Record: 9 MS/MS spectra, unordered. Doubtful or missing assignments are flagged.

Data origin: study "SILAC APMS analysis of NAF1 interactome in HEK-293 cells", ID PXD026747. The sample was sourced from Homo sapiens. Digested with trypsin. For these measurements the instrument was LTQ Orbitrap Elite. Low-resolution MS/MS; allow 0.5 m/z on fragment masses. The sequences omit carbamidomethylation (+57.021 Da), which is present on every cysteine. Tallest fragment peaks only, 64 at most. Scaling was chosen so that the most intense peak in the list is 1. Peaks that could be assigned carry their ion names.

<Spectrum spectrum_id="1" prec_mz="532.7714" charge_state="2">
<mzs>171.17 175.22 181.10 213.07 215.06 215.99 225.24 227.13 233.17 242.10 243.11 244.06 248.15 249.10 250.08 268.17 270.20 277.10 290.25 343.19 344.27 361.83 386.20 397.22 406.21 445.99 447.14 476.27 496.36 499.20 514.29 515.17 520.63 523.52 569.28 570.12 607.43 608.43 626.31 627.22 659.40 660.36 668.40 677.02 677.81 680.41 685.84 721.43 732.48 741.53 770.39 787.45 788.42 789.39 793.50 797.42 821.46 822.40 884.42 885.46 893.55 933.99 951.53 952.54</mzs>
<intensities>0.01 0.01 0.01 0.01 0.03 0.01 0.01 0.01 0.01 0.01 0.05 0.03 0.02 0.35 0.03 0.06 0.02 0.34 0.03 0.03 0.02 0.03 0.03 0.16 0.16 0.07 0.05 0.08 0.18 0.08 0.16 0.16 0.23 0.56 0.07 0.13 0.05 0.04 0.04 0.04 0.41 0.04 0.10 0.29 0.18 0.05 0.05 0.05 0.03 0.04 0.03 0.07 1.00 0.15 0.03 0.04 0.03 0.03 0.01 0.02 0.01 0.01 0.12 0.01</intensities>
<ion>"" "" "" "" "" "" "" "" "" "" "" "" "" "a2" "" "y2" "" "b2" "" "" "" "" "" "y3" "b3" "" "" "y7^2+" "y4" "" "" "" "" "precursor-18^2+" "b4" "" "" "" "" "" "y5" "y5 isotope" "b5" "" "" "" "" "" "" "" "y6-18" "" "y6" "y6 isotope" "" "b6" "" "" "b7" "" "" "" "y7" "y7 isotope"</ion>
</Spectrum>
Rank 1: IYEYVESR[+6.0201] (secure)
Matched intensity: 62%
Cleavages seen: 7 of 7
Protein's organism: Homo sapiens
Order taken from the database: none

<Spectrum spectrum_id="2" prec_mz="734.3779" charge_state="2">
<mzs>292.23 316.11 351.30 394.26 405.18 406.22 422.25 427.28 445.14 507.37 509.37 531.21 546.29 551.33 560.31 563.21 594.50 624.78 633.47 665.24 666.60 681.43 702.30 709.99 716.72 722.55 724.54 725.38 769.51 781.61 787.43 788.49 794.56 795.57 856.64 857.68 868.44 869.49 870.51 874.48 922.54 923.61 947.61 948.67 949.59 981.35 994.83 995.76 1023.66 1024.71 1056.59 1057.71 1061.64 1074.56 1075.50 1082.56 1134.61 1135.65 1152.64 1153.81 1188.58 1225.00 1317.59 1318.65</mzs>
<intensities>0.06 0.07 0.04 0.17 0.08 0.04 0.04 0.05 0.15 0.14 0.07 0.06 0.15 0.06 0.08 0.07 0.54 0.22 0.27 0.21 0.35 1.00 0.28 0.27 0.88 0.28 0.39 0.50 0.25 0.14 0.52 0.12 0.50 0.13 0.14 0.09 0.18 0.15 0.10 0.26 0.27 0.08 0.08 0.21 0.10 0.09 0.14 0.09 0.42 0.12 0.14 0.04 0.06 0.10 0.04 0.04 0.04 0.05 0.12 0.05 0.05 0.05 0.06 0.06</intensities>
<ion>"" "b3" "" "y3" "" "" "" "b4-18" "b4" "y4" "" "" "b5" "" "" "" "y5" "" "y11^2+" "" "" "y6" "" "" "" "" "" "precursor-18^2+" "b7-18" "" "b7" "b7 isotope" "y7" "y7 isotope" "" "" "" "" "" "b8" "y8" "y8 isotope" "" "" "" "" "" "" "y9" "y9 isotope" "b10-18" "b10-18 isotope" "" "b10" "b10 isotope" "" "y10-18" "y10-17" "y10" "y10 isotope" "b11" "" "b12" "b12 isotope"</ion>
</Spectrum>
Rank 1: SDLETQISSLNEK[+4.0251] (secure)
Matched intensity: 56%
Cleavages seen: 11 of 12
Protein's organism: Homo sapiens
Order taken from the database: S1-D2

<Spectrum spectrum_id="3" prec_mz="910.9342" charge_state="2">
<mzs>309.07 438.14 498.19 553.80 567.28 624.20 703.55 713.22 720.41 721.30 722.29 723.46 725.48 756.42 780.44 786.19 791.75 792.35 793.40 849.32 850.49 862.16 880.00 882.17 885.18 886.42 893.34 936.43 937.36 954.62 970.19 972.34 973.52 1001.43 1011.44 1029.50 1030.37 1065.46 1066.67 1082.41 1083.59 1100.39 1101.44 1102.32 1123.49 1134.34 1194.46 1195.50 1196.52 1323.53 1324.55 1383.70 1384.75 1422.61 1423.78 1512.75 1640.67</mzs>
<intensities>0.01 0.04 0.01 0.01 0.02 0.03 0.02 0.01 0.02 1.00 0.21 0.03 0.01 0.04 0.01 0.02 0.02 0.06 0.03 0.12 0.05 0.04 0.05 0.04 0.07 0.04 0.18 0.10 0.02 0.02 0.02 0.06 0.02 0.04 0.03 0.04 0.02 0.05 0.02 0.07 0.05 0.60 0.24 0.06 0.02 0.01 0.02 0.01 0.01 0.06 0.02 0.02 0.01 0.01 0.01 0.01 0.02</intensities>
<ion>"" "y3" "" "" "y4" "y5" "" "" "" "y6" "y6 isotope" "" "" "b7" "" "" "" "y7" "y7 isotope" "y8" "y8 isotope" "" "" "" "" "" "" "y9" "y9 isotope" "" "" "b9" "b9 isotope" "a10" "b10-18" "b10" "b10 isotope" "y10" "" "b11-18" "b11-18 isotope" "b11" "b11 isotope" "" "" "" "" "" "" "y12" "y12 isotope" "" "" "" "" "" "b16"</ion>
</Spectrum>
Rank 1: AVDLVEEESGAPGEEQR[+6.0201] (secure)
Matched intensity: 78%
Cleavages seen: 10 of 16
Protein's organism: Homo sapiens
Order taken from the database: A1-V5, E15-Q16

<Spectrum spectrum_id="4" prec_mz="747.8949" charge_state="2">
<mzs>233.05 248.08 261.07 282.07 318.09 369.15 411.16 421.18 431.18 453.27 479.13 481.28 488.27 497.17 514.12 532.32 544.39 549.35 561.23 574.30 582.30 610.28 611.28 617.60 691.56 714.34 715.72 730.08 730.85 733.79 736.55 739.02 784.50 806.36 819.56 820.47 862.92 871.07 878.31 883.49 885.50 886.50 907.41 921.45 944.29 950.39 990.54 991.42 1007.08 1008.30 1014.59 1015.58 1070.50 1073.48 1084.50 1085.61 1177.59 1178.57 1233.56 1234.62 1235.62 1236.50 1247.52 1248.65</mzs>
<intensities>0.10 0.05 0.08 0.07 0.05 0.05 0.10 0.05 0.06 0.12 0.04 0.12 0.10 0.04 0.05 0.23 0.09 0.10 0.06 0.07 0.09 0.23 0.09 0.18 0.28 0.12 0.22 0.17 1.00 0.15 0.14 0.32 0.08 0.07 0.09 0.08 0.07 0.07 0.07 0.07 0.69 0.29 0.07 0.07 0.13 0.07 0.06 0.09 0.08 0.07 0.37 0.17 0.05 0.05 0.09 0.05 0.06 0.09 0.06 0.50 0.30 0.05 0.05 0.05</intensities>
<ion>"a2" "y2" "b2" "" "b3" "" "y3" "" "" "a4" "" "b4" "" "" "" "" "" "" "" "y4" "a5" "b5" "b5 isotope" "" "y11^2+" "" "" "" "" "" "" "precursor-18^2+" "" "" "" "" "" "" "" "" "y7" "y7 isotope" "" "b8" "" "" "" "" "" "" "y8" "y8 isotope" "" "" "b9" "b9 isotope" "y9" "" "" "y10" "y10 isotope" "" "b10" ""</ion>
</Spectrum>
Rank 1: LFGYEPTIYYPK[+4.0251] (secure)
Matched intensity: 50%
Cleavages seen: 8 of 11
Protein's organism: Homo sapiens
Order taken from the database: P6-I8, P11-K12

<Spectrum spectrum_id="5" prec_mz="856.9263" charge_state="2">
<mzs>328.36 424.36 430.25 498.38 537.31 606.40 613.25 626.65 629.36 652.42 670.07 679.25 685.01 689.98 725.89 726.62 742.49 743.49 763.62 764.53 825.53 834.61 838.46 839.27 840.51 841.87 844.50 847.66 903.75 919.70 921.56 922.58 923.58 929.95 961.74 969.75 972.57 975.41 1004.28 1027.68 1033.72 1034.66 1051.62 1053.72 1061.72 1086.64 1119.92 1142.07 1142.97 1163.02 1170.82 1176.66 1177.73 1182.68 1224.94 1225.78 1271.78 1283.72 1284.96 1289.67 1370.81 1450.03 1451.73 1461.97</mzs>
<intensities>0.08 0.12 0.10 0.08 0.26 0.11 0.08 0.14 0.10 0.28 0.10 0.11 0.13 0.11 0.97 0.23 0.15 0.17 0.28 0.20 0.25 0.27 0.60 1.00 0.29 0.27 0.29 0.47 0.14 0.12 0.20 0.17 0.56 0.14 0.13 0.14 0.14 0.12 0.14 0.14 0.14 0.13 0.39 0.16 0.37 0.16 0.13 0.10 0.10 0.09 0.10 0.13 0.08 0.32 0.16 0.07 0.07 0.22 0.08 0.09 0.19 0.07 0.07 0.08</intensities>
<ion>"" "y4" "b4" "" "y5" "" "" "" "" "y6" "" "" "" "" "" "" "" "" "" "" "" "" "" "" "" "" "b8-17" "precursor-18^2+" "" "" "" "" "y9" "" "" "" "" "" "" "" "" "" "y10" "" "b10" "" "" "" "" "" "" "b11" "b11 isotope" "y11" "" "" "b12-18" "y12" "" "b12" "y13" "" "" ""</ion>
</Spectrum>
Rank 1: VGWSTMQASLDLGTDK[+4.0251] (secure)
Matched intensity: 31%
Cleavages seen: 8 of 15
Protein's organism: Homo sapiens
Order taken from the database: V1-W3, A8-L10, G13-K16

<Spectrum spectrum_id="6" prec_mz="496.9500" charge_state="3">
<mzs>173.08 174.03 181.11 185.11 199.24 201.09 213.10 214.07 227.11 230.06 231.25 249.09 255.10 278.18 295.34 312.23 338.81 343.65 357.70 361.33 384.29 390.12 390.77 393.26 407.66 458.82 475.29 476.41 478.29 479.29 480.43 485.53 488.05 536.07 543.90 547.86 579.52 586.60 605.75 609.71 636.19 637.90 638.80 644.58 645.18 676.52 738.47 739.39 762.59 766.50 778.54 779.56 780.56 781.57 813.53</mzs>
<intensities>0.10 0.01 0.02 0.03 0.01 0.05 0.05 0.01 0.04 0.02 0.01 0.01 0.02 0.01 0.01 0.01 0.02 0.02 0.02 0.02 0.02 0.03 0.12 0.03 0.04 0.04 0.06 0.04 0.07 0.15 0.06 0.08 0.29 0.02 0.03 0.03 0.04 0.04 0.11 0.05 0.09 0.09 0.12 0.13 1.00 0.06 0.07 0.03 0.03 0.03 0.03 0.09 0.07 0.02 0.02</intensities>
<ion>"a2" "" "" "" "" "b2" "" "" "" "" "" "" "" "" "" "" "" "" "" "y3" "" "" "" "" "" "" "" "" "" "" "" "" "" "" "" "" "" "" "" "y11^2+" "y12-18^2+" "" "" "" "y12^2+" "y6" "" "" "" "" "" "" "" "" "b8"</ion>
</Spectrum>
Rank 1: SIAFHSAVSLDPIK[+4.0251] (secure)
Matched intensity: 37%
Cleavages seen: 4 of 13
Protein's organism: Homo sapiens
Order taken from the database: S1-I2, F4-V8, S9-D11, P12-K14

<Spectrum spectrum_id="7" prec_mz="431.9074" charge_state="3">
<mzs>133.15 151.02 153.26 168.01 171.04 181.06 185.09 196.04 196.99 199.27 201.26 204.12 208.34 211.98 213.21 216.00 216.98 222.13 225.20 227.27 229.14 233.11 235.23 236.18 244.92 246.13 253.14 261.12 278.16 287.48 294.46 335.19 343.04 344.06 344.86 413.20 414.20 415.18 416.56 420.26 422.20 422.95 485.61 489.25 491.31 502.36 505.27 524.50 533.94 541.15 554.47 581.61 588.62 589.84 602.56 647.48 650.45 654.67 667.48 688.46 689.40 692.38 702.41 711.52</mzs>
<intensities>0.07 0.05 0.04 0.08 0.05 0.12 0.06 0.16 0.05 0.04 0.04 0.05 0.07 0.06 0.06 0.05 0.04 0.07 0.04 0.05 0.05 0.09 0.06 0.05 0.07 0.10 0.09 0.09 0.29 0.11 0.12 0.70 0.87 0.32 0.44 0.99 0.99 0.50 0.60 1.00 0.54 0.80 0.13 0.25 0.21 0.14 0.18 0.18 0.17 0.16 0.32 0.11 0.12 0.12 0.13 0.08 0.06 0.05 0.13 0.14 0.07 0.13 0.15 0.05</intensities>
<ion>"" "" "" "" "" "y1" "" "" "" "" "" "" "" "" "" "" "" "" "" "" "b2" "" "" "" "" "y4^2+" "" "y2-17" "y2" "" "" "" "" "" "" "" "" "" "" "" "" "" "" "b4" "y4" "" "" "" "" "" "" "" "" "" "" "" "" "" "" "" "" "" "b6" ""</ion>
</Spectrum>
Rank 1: PMFIVNTNVPR[+6.0201] (favoured)

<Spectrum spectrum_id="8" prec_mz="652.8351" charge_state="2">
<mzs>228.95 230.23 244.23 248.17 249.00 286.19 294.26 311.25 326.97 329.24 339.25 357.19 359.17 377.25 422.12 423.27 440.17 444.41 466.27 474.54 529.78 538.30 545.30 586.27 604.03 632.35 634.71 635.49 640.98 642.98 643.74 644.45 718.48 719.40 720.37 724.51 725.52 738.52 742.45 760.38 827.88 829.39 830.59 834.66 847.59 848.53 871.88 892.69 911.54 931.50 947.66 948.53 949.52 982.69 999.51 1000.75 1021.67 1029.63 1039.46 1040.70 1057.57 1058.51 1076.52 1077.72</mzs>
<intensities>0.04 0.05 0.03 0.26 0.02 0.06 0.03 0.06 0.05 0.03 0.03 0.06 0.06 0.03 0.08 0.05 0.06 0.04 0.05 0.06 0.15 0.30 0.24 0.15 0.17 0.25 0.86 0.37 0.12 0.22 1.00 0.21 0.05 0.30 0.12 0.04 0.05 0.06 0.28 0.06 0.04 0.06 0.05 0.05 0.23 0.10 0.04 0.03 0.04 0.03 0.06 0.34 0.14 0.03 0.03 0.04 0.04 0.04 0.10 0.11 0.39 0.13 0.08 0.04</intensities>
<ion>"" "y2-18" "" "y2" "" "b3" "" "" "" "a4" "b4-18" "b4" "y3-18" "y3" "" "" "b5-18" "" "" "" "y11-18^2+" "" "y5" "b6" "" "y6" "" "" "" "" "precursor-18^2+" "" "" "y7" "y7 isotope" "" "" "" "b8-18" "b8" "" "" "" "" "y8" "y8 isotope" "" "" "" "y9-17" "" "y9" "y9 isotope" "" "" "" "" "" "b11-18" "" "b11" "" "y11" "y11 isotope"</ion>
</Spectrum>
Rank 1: IDGATQSSPAEPK[+4.0251] (secure)
Matched intensity: 55%
Cleavages seen: 9 of 12
Protein's organism: Homo sapiens
Order taken from the database: I1-D2, P9-A10, P12-K13

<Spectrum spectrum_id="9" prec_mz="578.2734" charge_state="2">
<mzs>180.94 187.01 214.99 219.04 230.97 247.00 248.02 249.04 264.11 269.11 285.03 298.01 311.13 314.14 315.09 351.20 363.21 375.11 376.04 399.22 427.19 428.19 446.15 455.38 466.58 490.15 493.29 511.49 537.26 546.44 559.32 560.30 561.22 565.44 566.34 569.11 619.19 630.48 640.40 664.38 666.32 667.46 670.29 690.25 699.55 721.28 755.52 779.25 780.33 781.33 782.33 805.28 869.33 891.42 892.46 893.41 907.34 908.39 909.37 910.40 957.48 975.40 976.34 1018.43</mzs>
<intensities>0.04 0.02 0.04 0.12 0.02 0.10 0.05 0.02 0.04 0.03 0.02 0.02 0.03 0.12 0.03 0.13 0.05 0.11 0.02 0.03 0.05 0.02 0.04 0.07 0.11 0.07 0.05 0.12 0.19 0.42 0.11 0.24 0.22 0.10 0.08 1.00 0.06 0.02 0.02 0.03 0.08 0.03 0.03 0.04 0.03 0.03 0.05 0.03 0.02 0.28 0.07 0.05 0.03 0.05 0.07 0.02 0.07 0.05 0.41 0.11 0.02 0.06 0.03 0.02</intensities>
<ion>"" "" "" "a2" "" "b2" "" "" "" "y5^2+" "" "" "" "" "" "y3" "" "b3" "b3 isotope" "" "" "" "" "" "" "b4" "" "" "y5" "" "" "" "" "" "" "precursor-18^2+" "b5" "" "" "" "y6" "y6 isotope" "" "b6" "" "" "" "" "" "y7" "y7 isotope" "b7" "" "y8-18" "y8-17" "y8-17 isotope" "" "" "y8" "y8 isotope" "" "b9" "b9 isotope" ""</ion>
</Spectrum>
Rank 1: M[+15.9949]VQDEADGIR[+6.0201] (secure)
Matched intensity: 55%
Cleavages seen: 7 of 9
Protein's organism: Homo sapiens
Order taken from the database: M1-V2, G8-I9